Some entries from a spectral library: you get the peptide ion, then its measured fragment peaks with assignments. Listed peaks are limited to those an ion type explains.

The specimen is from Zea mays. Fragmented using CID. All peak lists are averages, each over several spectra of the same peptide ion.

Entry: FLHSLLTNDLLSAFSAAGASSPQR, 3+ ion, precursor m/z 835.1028
487.255 (20) = y4
521.263 (15) = b9^2
574.284 (39) = y5
575.277 (15) = y12^2
577.806 (14) = b10^2
625.834 (7) = b11-17^2
645.323 (18) = y6
668.855 (16) = b12-18^2
669.358 (19) = b12-17^2
677.860 (17) = b12^2
702.344 (100) = y7
704.377 (35) = b13-18^2
773.380 (77) = y8
786.910 (11) = b14^2
787.417 (17) = b14^2 M+1
821.429 (11) = b15-18^2
821.925 (13) = b15-17^2
829.422 (14) = parent-17^3
830.423 (21) = b15^2
844.420 (38) = y9
856.942 (14) = b16-18^2
865.951 (10) = b16^2
901.467 (8) = b17^2
931.447 (55) = y10
956.993 (6) = b19-17^2
1041.519 (13) = b9
1078.515 (19) = y11
1154.598 (14) = b10
1236.585 (11) = y13
Certainty: 0.99